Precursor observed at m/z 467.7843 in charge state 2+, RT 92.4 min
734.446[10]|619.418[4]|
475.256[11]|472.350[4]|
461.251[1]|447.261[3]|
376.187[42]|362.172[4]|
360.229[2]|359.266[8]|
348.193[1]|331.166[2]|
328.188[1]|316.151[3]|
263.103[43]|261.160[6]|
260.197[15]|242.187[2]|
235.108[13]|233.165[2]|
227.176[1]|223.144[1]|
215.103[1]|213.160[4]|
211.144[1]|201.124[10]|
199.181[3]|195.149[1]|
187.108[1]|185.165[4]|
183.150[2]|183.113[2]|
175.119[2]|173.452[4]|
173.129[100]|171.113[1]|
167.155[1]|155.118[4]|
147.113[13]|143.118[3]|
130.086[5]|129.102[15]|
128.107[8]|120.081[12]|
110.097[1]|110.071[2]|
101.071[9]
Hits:
1. TVDFLVLK: almost certain, 99%
Mods: none; Calculated mass: 933.5535 Da; Intensity explained: 86%; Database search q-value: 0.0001; Protein match: DNA polymerase III, delta subunit (HMPREF0397_1593, D5REF8); Residues: 61-68; Species: Fusobacterium nucleatum; Measured neutral mass: 933.554 Da; Order not shown by the fragments: T1-V2
Annotated peaks:
| m/z | ion |
|---|---|
| 147.113 | y1 |
| 260.197 | y2 |
| 359.266 | y3 |
| 472.350 | y4 |
| 619.418 | y5 |
| 734.446 | y6 |
| 201.124 | b2 |
| 316.151 | b3 |
| 129.102 | y1-H2O |
| 130.086 | y1-NH3 |
| 242.187 | y2-H2O |
| 183.113 | b2-H2O |
| 173.129 | a2 |
| 185.165 | int. LV-CO |
| 187.108 | int. VD-CO |
| 213.160 | int. LV |
| 215.103 | int. VD |
| 233.165 | int. FL-CO |
| 235.108 | int. DF-CO |
| 261.160 | int. FL |
| 263.103 | int. DF |
| 360.229 | int. FLV |
| 362.172 | int. VDF |
| 376.187 | int. DFL |
| 475.256 | int. VDFL |
| 120.081 | imm F |

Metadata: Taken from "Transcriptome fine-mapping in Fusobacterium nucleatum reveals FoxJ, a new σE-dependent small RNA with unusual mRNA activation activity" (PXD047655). The biological source of the sample is Fusobacterium nucleatum subsp. nucleatum ATCC 23726. Proteins were proteolysed with trypsin. The mass spectrometer used was Orbitrap Fusion, with HCD as the fragmentation method.